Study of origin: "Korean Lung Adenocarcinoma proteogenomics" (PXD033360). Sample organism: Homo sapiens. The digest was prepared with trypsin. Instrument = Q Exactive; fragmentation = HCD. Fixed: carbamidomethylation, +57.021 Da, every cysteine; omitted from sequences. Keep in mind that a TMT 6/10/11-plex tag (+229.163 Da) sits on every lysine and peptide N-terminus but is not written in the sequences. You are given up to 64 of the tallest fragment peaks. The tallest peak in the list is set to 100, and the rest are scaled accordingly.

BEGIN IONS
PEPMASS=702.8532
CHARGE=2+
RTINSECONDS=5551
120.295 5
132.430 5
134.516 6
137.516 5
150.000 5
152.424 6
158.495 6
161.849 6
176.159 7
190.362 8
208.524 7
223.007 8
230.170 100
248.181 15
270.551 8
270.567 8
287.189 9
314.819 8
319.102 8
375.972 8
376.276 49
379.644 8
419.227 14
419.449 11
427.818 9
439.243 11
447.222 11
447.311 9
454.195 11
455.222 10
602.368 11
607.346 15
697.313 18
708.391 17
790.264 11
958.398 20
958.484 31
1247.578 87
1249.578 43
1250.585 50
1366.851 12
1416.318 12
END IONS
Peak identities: y1 +K at 376.276; y2 +A at 447.311; y3 +C at 607.346; y4 +T at 708.391; y6 +SY at 958.484; b1 +G at 287.189; b2 +C at 447.222; b4 +SY at 697.313; b6 +TC at 958.398; a2 at 419.227; tag ion at 230.170
Top hit: GCSYTCAK
Estimated probability: 0.99
Molecular formula: C53[13C]8H99N13[15N]2O18S2; Calculated mass: 1403.6943 Da; Bonds covered: 6 of 7; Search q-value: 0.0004; Protein: Stabilin-1 (STAB1, Q9NY15)